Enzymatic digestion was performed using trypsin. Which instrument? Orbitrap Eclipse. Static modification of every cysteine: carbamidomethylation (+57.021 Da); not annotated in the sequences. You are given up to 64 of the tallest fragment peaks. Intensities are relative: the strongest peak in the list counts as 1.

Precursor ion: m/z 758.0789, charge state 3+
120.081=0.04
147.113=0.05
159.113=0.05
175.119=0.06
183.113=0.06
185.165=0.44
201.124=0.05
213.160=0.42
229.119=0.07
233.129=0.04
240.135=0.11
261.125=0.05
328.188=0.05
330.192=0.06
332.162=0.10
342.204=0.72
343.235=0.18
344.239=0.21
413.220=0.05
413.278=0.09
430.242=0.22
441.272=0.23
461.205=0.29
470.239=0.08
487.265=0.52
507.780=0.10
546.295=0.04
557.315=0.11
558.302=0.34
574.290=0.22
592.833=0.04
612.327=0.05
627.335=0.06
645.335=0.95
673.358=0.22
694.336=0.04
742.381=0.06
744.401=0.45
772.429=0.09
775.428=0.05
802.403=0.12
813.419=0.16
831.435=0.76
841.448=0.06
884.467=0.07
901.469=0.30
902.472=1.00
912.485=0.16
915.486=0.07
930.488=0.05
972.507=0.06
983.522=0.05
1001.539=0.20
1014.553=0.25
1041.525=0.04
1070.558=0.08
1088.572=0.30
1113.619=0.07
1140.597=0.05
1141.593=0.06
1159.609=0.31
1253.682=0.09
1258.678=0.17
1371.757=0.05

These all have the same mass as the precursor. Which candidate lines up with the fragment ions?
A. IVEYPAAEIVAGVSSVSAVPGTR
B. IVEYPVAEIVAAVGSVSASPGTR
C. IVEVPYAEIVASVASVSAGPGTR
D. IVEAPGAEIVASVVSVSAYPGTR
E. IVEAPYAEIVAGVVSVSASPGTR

The answer is C, IVEVPYAEIVASVASVSAGPGTR. The b and y ions that match come to 7 for A, 13 for B, 20 for C, 5 for D and 7 for E.

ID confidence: high
Assigned peaks:
| m/z | ion |
|---|---|
| 175.119 | y1 +R |
| 430.242 | y4 +PGT |
| 487.265 | y5 +G |
| 558.302 | y6 +A |
| 645.335 | y7 +S |
| 744.401 | y8 +V |
| 831.435 | y9 +S |
| 902.472 | y10 +A |
| 1001.539 | y11 +V |
| 1088.572 | y12 +S |
| 1159.609 | y13 +A |
| 1258.678 | y14 +V |
| 1371.757 | y15 +I |
| 213.160 | b2 +IV |
| 342.204 | b3 +E |
| 441.272 | b4 +V |
| 772.429 | b7 +PYA |
| 901.469 | b8 +E |
| 1014.553 | b9 +I |
| 1113.619 | b10 +V |
| 413.220 | y4-NH3 |
| 470.239 | y5-NH3 |
| 813.419 | y9-H2O |
| 884.467 | y10-H2O |
| 983.522 | y11-H2O |
| 1070.558 | y12-H2O |
| 1141.593 | y13-H2O |
| 1253.682 | b12-H2O |
| 185.165 | a2 |
| 413.278 | a4 |
| 201.124 | internal VE-CO |
| 229.119 | internal VE |
| 233.129 | internal PY-CO |
| 261.125 | internal PY |
| 328.188 | internal VEV |
| 332.162 | internal PYA |
| 461.205 | internal PYAE |
| 574.290 | internal PYAEI |
| 673.358 | internal PYAEIV |